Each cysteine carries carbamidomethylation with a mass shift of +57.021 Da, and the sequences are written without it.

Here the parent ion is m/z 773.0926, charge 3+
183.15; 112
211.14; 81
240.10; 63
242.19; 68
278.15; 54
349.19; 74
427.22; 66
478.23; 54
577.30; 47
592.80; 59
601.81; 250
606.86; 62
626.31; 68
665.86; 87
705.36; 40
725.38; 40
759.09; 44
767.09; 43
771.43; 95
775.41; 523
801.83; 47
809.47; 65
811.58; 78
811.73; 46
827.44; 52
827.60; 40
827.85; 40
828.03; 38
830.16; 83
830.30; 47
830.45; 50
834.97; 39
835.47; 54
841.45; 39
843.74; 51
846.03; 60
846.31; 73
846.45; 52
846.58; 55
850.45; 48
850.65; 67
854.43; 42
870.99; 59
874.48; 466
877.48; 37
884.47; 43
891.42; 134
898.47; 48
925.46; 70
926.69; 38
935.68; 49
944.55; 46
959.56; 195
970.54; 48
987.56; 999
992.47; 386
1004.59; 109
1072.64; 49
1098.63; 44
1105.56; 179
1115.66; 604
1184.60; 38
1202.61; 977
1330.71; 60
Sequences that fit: {"[Carbamyl]-IFRLSDVLKPLTDAQVEAMK": "99%"}
Formula: C103H173N27O31S | Calculated monoisotopic mass: 2316.2512 Da | Mass error: +2.1 ppm | Intensity explained: 76% | Bond coverage: 12 of 19 | Organism: Homo sapiens | Residues whose order the peaks leave open: I1-D6, D13-A14, M19-K20
Peak identities: 183.15 (int PL-CO) | 211.14 (int PL) | 242.19 (int LK) | 278.15 (y2+) | 349.19 (y3+) | 427.22 (int PLTD) | 478.23 (y4+) | 577.30 (y5+) | 592.80 (y11-H2O++) | 601.81 (y11++) | 606.86 (b10++) | 626.31 (int PLTDAQ) | 665.86 (y12++) | 705.36 (y6+) | 767.09 (prec-H2O+++) | 775.41 (b6+) | 870.99 (b15++) | 874.48 (b7+) | 891.42 (y8+) | 959.56 (a8+) | 970.54 (b8-NH3+) | 987.56 (b8+) | 992.47 (y9+) | 1098.63 (b9-NH3+) | 1105.56 (y10+) | 1115.66 (b9+) | 1184.60 (y11-H2O+) | 1202.61 (y11+) | 1330.71 (y12+)

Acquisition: Organism: Homo sapiens. Sample conditions: strain: U2OS; treatment: untreated; time: 0 h; extract: His10-SUMO-2 conjugate purification (denaturing). The digestion used trypsin. Fragmentation: HCD.